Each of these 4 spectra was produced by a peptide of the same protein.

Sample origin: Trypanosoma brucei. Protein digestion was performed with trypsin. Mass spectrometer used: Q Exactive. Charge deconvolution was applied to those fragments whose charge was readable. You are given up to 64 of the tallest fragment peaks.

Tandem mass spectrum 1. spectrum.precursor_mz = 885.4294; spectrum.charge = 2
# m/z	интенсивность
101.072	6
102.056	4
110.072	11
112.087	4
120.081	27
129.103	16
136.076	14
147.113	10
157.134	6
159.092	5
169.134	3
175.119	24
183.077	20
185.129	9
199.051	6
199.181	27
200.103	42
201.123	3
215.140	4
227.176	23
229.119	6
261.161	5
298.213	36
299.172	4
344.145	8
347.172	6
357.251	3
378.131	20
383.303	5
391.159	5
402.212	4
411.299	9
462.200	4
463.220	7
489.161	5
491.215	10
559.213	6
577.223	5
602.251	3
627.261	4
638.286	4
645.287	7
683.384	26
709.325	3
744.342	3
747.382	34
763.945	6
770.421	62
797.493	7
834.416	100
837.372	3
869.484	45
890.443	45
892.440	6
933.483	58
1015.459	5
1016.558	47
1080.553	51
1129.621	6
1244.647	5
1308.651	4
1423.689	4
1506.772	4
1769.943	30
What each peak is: imm(Q) 101.07, imm(R-NH3) 112.09, imm(F) 120.08, y_1 175.12, b_2-NH3 183.08, b_2 200.10, int. DDL 344.15, b_3 347.17, int. FDD 378.13, int. QFD 391.16, b_4 462.20, int. FDDL 491.22, b_5-H2O 559.21, b_5 577.22, y_6-CH4SO 683.38, y_6 747.38, y_7-CH4SO 770.42, y_7 834.42, b_7 837.37, y_8-CH4SO 869.48, y_8 933.48, y_9-CH4SO 1016.56, y_9 1080.55, y_11 1308.65, y_12 1423.69
Likeliest peptide: AQFDDLFVSPM(+15.99)QTVR, probability 99%

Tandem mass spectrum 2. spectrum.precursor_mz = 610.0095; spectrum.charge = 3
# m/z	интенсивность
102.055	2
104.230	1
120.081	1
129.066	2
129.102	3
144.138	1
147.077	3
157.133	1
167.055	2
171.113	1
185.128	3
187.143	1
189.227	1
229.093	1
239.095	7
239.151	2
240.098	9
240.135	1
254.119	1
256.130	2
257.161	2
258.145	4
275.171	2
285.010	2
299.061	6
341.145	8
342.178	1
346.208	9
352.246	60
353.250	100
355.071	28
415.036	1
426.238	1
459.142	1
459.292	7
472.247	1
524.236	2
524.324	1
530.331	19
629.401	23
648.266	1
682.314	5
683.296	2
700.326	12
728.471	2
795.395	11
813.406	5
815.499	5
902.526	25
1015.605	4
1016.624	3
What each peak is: a_1 102.06, y_1-H2O 129.10, b_2-H2O 240.10, y_2-H2O 257.16, y_2-NH3 258.15, y_2 275.17, b_3-H2O 341.15, int. LNN 342.18, y_3 346.21, y_4 459.29, b_4 472.25, y_5 530.33, y_6 629.40, b_6-H2O 682.31, b_6-NH3 683.30, b_6 700.33, y_7 728.47, b_7-H2O 795.40, b_7 813.41, y_8 815.50, y_9 902.53, y_10 1015.61
Likeliest peptide: EQTLNNLLSSVVALAQK, probability 99%

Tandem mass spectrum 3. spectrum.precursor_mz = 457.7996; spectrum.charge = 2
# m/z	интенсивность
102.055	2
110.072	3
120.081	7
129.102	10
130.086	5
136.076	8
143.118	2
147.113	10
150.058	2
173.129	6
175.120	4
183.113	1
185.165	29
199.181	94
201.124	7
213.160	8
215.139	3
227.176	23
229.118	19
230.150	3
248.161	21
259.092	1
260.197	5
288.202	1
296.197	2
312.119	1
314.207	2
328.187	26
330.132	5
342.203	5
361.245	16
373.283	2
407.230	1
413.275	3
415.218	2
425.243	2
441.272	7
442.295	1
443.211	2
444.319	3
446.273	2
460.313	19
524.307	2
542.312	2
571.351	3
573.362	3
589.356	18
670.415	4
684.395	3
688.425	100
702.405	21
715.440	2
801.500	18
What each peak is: imm(E) 102.06, y_1-H2O 129.10, y_1-NH3 130.09, y_1 147.11, int. IV-CO 185.17, a_2 199.18, int. VE-CO 201.12, int. IV 213.16, int. LT 215.14, b_2 227.18, int. VE 229.12, y_2-H2O 230.15, y_2 248.16, int. VLT-H2O 296.20, int. VLT 314.21, int. VEV 328.19, int. IVE 342.20, y_3 361.25, int. IVEV 441.27, y_4 460.31, y_5-H2O 571.35, y_5 589.36, y_6-H2O 670.42, y_6 688.43
Likeliest peptide: LIVEVLTK, probability 99%

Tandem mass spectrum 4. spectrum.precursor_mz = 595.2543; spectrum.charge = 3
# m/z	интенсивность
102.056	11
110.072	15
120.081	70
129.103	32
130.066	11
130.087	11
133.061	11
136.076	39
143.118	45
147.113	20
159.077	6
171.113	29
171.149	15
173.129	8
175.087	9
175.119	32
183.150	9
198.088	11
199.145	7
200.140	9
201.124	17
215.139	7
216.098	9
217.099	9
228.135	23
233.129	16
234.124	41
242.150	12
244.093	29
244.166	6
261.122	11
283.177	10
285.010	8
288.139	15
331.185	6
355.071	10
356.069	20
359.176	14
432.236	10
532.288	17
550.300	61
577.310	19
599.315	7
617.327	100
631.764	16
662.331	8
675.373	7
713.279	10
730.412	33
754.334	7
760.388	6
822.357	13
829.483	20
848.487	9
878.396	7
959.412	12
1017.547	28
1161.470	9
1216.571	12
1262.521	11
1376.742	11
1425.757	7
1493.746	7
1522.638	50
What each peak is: imm(E) 102.06, imm(H) 110.07, imm(F) 120.08, imm(Y) 136.08, y_1 175.12, a_2 234.12, b_3 359.18, y_3 432.24, y_10^2 631.76, y_5 662.33, y_6 822.36, y_7 959.41, y_9 1161.47, y_10 1262.52, y_12 1522.64
Likeliest peptide: NFPYTSDHC(+57.02)TEWAR, probability 99%

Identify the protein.
Ubiquitin-like 1-activating enzyme E1A (Tb09.211.3610, Q38DE8).

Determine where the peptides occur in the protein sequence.
LIVEVLTK (244-251), NFPYTSDHCTEWAR (714-727), AQFDDLFVSPMQTVR (728-742), EQTLNNLLSSVVALAQK (941-957).

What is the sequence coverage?
That is 54 of 1214 residues, so 4%.